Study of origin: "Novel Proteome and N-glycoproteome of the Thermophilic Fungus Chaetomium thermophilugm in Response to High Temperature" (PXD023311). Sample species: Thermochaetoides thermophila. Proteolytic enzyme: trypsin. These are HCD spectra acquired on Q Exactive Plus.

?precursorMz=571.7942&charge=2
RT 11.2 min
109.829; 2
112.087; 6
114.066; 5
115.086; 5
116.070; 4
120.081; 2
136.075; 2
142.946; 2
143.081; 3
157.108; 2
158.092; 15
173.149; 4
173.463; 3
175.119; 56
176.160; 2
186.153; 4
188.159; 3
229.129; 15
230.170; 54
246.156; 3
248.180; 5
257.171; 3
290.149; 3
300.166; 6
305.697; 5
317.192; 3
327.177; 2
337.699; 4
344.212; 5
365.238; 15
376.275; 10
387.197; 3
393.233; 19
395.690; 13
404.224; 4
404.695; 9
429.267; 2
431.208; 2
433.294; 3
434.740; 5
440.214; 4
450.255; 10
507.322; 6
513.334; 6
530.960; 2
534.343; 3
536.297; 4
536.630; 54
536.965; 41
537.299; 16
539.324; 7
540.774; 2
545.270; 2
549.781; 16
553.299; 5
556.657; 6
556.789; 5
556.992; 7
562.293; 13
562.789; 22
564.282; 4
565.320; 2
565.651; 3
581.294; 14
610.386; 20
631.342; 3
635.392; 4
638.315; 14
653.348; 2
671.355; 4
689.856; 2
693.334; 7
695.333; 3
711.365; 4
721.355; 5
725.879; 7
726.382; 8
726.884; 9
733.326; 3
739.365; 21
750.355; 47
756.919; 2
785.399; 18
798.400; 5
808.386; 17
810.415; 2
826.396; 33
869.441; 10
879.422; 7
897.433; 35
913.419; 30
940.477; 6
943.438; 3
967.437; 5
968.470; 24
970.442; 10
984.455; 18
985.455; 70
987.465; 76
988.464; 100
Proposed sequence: (tmt)-YGMGTSAAR, 0.99
Elemental formula: C45[13C]4H80N13[15N]O15S
Calculated mass: 1141.5753 Da
Error: -1.3 ppm
Matched intensity: 42%
Bonds covered: 8 of 8
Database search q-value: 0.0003
From protein: Pyruvate dehydrogenase E1 component subunit alpha, mitochondrial (CTHT_0069820, G0SHF3)
Location: 246-254
Order not fixed by the main ion series: none
Ion assignments: 112.09 is R-NH3 immonium; 136.08 is Y immonium; 157.11 is y1-H2O; 158.09 is y1-NH3; 175.12 is y1; 229.13 is y2-NH3; 230.17 is intact tag; 246.16 is y2; 300.17 is y3-NH3; 317.19 is y3; 365.24 is a1; 387.20 is y4-NH3; 393.23 is b1; 404.22 is y4; 450.26 is b2; 545.27 is y6-NH3; 553.30 is a3; 562.29 is y6; 562.79 is precursor-H2O++; 581.29 is b3; 638.32 is b4; 693.33 is y7; 711.37 is a5; 721.36 is b5-H2O; 733.33 is y8-NH3; 739.37 is b5; 750.36 is y8; 798.40 is a6; 808.39 is b6-H2O; 826.40 is b6; 869.44 is a7; 879.42 is b7-H2O; 897.43 is b7; 940.48 is a8; 968.47 is b8